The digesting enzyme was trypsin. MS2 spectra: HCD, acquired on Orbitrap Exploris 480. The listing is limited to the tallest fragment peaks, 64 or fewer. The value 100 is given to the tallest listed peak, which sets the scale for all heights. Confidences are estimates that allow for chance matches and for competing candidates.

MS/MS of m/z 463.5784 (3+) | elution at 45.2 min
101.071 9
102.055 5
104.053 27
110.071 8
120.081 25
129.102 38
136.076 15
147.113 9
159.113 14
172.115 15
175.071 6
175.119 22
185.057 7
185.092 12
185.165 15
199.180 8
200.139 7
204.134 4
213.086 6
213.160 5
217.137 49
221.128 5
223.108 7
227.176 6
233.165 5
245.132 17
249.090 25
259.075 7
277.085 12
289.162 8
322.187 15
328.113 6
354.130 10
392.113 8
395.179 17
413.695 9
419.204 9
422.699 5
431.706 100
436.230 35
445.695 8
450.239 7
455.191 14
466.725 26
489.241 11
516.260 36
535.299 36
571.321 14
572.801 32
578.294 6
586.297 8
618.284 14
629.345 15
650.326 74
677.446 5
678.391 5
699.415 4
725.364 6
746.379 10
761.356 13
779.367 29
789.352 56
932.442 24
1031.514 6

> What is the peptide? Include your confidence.
MLIVGEKEAENR, secure, 99%

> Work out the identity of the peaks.
102.055 → Imm-E
104.053 → Imm-M
175.119 → y1
217.137 → a2
245.132 → b2
289.162 → y2
466.725 → y8 2+
489.241 → y4
516.260 → y9 2+
572.801 → y10 2+
618.284 → y5
629.345 → y11 2+
746.379 → y6
932.442 → y8
1031.514 → y9

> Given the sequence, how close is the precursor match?
Referenced to the computed m/z of 463.5783, the error is +0.3 ppm.

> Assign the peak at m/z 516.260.
That peak, m/z 516.260, is y9 2+: the last 9 residues (VGEKEAENR), charge 2+.

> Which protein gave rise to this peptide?
Threonine--tRNA ligase (thrS, A0A6N2RVF7, Bacteroides intestinalis), residues 600 to 611.

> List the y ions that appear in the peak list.
y1, y2, y4, y5, y6, y8, y9, y10 and y11.